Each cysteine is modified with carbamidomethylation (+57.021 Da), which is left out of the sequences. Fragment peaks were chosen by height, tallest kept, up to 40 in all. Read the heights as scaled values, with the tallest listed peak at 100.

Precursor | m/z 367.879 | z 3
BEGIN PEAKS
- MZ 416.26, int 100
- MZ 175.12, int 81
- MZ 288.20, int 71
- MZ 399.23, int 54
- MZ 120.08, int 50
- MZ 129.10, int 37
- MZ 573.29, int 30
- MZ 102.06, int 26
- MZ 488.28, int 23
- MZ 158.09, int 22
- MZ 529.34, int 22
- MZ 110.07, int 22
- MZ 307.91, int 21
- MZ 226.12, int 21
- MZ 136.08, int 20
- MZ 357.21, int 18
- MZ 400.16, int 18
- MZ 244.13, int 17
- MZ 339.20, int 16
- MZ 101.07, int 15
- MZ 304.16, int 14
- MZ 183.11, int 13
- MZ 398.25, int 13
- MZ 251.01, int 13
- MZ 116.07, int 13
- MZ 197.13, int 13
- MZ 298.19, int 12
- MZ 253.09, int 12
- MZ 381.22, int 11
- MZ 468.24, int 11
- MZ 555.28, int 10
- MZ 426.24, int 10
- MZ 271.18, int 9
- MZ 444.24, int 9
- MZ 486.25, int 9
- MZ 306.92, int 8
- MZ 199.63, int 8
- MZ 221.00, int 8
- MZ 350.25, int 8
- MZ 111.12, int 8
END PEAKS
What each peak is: none made
Possible identities: unassigned

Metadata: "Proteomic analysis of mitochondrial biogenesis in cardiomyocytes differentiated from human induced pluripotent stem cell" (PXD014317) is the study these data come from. Species listed for the study: Homo sapiens and Mus musculus. Experimental condition: material: heart; time: adult (90 days); extract: mitochondria-enriched protein extract. The proteins were cleaved with trypsin. Data were collected on Q Exactive.